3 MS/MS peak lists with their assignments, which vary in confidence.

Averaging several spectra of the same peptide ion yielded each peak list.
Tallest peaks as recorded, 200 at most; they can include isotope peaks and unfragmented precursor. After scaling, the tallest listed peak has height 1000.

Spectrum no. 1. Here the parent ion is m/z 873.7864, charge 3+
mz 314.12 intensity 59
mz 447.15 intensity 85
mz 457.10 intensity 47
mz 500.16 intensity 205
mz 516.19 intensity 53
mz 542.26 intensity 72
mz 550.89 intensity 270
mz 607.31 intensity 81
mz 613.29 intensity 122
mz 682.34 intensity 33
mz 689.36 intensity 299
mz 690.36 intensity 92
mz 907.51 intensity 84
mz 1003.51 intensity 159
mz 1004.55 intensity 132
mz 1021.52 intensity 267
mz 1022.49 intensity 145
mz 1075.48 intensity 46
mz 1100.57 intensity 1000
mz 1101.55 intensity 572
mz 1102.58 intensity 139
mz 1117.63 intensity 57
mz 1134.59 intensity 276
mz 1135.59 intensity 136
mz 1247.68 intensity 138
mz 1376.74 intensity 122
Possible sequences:
1. DAFIC[Carbamidomethyl]LTANSLAELPAGSVVGSASLR - 0.60
2. another sequence or form - 0.40
Peak assignments: 447.15: b4; 516.19: y5-NH3; 550.89: y12^2; 607.31: b5 or y13^2; 689.36: y7; 690.36: y7+i; 907.51: b18-H2O^2; 1003.51: y11; 1075.48: b10-H2O; 1100.57: y12; 1101.55: y12+i; 1134.59: y23-H2O^2

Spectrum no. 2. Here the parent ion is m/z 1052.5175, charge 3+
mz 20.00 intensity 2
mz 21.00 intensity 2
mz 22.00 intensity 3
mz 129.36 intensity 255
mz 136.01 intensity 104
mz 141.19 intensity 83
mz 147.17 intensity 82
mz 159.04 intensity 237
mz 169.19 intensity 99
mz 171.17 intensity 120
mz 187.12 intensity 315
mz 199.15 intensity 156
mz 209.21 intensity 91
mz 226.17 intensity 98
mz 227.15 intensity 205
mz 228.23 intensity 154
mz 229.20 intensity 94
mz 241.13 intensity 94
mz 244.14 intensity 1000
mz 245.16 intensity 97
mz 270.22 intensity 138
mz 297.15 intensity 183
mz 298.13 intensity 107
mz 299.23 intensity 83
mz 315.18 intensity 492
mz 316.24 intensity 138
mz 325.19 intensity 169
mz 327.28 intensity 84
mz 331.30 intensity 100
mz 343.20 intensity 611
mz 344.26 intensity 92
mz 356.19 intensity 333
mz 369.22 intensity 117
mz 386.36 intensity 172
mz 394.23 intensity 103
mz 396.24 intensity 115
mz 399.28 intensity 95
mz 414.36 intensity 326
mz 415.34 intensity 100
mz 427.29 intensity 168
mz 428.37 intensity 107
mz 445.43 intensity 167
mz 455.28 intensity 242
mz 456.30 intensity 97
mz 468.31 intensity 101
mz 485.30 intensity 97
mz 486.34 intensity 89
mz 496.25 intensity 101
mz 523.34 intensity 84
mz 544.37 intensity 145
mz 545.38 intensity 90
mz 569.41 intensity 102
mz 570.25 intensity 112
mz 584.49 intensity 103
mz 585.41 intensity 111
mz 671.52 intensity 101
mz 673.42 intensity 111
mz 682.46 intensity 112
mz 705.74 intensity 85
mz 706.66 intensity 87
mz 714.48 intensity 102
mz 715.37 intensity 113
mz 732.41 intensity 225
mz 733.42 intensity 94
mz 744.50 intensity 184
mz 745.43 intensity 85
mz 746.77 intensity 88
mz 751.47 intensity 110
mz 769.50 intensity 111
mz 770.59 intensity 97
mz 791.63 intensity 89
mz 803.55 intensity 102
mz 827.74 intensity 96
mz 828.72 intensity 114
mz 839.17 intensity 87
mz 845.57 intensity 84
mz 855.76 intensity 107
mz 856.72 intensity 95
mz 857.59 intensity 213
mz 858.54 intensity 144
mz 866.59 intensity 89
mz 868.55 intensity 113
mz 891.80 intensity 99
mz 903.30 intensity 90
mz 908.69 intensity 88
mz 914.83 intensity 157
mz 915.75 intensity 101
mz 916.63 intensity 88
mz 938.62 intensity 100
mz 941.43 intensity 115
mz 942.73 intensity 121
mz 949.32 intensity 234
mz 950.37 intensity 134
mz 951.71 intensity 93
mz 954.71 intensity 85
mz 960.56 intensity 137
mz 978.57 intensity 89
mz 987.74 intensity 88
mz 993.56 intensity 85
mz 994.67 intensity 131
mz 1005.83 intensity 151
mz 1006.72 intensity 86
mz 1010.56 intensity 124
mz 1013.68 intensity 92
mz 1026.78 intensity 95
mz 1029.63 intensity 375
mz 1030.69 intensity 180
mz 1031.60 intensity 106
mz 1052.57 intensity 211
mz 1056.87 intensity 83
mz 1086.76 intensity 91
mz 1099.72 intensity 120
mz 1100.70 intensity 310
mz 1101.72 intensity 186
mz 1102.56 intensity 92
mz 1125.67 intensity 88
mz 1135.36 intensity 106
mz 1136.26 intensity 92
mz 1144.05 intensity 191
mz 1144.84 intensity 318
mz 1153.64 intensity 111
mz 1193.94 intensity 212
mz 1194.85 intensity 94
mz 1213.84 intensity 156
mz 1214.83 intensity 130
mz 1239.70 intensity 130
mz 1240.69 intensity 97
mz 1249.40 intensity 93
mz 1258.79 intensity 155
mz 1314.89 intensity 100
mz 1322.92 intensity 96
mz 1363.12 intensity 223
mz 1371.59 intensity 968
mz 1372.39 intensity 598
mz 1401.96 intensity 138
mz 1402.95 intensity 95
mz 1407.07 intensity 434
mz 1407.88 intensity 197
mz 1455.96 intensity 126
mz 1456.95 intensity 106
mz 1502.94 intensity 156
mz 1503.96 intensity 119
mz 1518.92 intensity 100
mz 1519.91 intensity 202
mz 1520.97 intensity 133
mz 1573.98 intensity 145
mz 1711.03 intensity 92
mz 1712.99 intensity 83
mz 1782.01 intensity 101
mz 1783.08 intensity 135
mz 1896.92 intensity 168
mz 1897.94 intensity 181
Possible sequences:
1. DAGVAPEEVN[Deamidated]YIN[Deamidated]AHATSTLAGDLAEVNAIK - 0.99
Peak assignments: 136.01: imm Y; 147.17: y1; 187.12: b2; 226.17: b3-H2O; 244.14: b3; 315.18: a4; 325.19: b4-H2O; 331.30: y3; 343.20: b4; 396.24: b5-H2O; 414.36: b5; 415.34: b5+i; 427.29: y4-H2O; 445.43: y4; 544.37: y5; 673.42: y6; 744.50: y7; 745.43: y7+i; 769.50: b8; 857.59: y8; 858.54: y8+i; 868.55: b9; 891.80: y18^2; 949.32: y19^2; 1005.83: y20^2; 1029.63: y10; 1030.69: y10+i; 1100.70: y11; 1101.72: y11+i; 1144.84: y22^2; 1213.84: y12; 1214.83: y12+i; 1258.79: y24^2; 1314.89: y13; 1371.59: y26^2; 1401.96: y14; 1402.95: y14+i; 1407.07: y27^2; 1502.94: y15; 1503.96: y15+i; 1573.98: y16; 1711.03: y17; 1782.01: y18; 1783.08: y18+i

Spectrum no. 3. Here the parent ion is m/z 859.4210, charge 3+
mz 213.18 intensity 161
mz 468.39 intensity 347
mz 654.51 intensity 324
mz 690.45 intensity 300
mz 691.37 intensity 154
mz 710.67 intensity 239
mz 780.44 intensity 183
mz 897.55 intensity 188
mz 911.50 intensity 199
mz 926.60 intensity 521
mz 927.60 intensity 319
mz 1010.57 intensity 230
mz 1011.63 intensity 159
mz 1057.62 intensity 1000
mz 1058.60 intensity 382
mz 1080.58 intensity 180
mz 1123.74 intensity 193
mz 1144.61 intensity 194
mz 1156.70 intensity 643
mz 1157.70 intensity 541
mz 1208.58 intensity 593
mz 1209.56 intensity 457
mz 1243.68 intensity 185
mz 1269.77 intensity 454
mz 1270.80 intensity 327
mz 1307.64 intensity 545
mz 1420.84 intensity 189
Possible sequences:
1. DRDGFVM[Oxidation]GEGAGVLVMESLEHAIK - 0.90
Peak assignments: 468.39: y4; 654.51: b13^2; 690.45: b6; 691.37: b6+i; 710.67: y6 or b14^2; 780.44: y7-NH3; 926.60: y8; 927.60: y8+i; 1057.62: y9; 1058.60: y9+i; 1080.58: b10; 1123.74: b21^2; 1156.70: y10; 1157.70: y10+i; 1208.58: b12; 1209.56: b12+i; 1269.77: y11; 1270.80: y11+i; 1307.64: b13; 1420.84: b14

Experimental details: The sample analysed here came from Zea mays. MS/MS fragmentation: HCD. The fragment scans are low resolution (about ±0.5 m/z).